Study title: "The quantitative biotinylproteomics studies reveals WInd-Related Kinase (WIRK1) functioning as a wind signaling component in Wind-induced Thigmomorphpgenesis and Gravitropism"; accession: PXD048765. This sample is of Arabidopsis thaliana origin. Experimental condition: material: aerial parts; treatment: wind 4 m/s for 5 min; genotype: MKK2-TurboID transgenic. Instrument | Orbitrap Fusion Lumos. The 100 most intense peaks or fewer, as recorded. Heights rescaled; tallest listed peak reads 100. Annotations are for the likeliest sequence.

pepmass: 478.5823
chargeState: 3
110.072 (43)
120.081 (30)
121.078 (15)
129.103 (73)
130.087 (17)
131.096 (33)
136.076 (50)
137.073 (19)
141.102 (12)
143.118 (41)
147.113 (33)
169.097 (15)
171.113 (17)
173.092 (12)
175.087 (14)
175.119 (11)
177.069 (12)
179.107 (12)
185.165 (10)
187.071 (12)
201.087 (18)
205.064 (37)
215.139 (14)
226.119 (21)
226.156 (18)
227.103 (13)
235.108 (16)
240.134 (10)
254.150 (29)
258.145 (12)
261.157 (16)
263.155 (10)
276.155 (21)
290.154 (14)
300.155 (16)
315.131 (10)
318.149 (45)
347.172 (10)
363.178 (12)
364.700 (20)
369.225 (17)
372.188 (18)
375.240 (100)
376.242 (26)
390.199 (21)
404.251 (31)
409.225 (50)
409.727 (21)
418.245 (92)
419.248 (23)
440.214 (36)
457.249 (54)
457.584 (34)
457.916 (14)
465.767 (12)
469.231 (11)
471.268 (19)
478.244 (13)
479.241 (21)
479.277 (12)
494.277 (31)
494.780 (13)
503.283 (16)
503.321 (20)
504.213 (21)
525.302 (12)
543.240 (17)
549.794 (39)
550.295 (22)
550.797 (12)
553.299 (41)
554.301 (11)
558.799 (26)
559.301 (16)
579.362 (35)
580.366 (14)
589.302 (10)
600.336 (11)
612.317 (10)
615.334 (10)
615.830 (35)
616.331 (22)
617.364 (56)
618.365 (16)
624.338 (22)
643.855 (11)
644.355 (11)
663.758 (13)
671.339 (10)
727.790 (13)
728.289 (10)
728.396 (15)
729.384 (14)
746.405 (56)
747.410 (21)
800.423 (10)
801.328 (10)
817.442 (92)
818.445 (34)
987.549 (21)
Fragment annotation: 147.113 y1 +K, 276.155 y2 +E, 404.251 y3 +K, 503.321 y4 +V, 617.364 y5 +N, 746.405 y6 +E, 817.442 y7 +A, 409.225 y7 2+, 465.767 y8 2+ +I, 987.549 y9 +G, 494.277 y9 2+, 558.799 y10 2+ +E, 643.855 y12 2+ +GI, 205.064 b2 +M(ox)G, 318.149 b3 +I, 504.213 b5 +EG, 129.103 y1-H2O, 130.087 y1-NH3, 258.145 y2-H2O, 600.336 y5-NH3, 728.396 y6-H2O, 729.384 y6-NH3, 364.700 y6-H2O 2+, 800.423 y7-NH3, 457.249 y8-NH3 2+, 549.794 y10-H2O 2+, 254.150 b3-CH4SO, 440.214 b5-CH4SO, 553.299 b6-CH4SO, 624.338 b7-CH4SO, 177.069 a2, 290.154 a3, 300.155 internal-GIE, 315.131 internal-AEN, 409.727 y7 2+ M+1, 494.780 y9 2+ M+1, 550.295 y10-H2O 2+ M+1, 550.797 y10-H2O 2+ M+2, 554.301 b6-CH4SO M+1, 559.301 y10 2+ M+1, 618.365 y5 M+1, 644.355 y12 2+ M+1, 747.410 y6 M+1, 818.445 y7 M+1
Peptide matches: {"M(ox)GIEGIAENVKEK": "confident"}
Modified residues: oxidation on M1 | Chemical formula: C60H104N16O22S | Theoretical neutral mass: 1432.7232 Da | Error: +1.3 ppm | Precursor neutral mass: 1432.725 Da | Stretches of unproven order: none